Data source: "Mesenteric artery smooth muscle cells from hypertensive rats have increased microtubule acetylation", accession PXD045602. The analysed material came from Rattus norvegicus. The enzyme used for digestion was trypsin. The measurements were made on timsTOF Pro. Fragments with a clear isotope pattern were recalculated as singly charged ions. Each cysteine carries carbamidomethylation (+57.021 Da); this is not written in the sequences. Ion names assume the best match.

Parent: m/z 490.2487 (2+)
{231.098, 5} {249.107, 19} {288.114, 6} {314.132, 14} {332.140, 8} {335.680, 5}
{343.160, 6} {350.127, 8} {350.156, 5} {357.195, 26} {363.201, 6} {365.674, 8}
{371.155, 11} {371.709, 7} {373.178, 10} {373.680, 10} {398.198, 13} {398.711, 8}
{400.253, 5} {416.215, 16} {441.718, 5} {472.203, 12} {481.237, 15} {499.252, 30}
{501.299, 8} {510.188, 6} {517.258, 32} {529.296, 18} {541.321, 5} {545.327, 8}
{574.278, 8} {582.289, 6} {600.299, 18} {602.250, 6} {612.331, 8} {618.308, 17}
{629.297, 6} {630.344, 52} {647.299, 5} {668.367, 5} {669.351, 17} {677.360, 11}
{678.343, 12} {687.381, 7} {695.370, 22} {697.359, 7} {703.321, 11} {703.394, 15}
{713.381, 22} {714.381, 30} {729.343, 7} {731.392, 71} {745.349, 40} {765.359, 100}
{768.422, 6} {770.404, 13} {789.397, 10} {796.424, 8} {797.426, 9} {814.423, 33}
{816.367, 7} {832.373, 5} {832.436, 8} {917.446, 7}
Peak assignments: 231.098 y2-H2O, 249.107 y2, 332.140 y3-H2O, 350.156 y3, 357.195 b7-H2O^2+, 400.253 b4, 416.215 internal KGET, 501.299 a5, 529.296 b5, 612.331 b6-H2O, 630.344 b6, 703.394 a7, 713.381 b7-H2O, 731.392 b7, 765.359 y7, 814.423 b8-H2O, 832.436 b8
Proposed peptide: TLKGETTTE, 99%
Mods: none
Precursor error: -4.2 ppm
Matched intensity: 44%
Cleavages seen: 6 of 8
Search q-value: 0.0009
Source protein: Immunoglobulin G-binding protein G (spg, P06654)
Taxon: Streptococcus sp.
Cleavage: one end was not made by the enzyme